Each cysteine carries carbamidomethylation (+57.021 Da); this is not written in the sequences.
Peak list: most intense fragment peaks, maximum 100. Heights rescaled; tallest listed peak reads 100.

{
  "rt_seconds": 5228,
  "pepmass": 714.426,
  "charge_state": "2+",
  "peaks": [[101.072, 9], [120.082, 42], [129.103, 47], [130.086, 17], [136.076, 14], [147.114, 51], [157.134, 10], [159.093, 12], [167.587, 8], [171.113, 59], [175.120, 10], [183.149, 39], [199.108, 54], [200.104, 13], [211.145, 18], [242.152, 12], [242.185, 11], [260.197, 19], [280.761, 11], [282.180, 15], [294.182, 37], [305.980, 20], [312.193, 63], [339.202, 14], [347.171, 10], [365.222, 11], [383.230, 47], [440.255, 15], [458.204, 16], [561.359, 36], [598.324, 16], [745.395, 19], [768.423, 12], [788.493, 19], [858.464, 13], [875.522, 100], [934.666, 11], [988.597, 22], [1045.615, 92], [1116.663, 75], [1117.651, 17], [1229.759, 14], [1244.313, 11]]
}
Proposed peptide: TPLAGISGAVSTIIK
Chance of being right: 99%
PTMs: none
Calculated mass: 1426.8395 Da
Intensity explained: 78%
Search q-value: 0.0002
Protein: histidine kinase (kdpD, Q187D8)
Residues: 689-703
Species: Clostridioides difficile
Measured neutral mass: 1426.837 Da
Residues whose order the peaks leave open: T1-P2, G8-A9, S11-I13
Identified fragments: 129.10 y1-H2O+; 130.09 y1-NH3+; 147.11 y1+; 171.11 a2+; 183.15 internal PL-CO; 199.11 b2+; 211.15 internal PL; 242.15 internal LAG; 242.19 y2-H2O+; 260.20 y2+; 282.18 internal PLA; 294.18 b3-H2O+; 312.19 b3+; 339.20 internal PLAG; 365.22 b4-H2O+; 383.23 b4+; 440.26 b5+; 561.36 y5+; 768.42 b9+; 788.49 y8+; 875.52 y9+; 988.60 y10+; 1045.62 y11+; 1116.66 y12+; 1229.76 y13+

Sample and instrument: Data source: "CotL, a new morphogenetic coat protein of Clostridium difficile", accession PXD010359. The sample analysed here came from Clostridioides difficile 630. Sample details: strain: 630; material: spores; extract: total spore proteins, urea 8 M. The proteins had been digested by trypsin. Spectra were acquired by HCD fragmentation; the instrument was Q Exactive HF.